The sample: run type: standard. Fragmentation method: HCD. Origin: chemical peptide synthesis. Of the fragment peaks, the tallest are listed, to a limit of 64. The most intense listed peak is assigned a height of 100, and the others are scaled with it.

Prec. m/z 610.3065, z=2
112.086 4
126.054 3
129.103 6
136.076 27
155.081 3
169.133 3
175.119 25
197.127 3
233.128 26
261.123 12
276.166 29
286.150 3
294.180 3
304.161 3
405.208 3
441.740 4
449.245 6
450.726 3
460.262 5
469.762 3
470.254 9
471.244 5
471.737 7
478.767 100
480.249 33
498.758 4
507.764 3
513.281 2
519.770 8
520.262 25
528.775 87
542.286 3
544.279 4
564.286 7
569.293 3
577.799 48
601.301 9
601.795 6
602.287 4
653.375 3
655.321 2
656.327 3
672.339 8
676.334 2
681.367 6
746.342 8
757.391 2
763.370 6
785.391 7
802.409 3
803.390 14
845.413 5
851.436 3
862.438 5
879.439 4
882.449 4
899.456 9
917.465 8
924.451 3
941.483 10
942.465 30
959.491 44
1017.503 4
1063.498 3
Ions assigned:
y1	175.119
y2	304.161
y3	460.262
y5	676.334
y6	763.370
y7	862.438
y8	959.491
y8^2	480.249
y9^2	528.775
b2	261.123
b5	544.279
y2-18	286.150
y6-17	746.342
y7-17	845.413
y8-18	941.483
y8-17	942.465
y8-18^2	471.244
y8-17^2	471.737
y9-18^2	519.770
y9-17^2	520.262
a2	233.128
parent-18^2	601.301
parent-17^2	601.795
int. PV-28	169.133
int. PV	197.127
int. PPV	294.180
R-17 immonium	112.086
Y immonium	136.076
Proposed peptide: YPPVSSERER
Match probability: 0.99
Mods: none
Elemental formula: C52H82N16O18
Monoisotopic mass: 1218.5993 Da
Error: -0.7 ppm
Bonds covered: 8 of 9
Neutral mass: 1218.598 Da
Order not fixed by the main ion series: S6-E7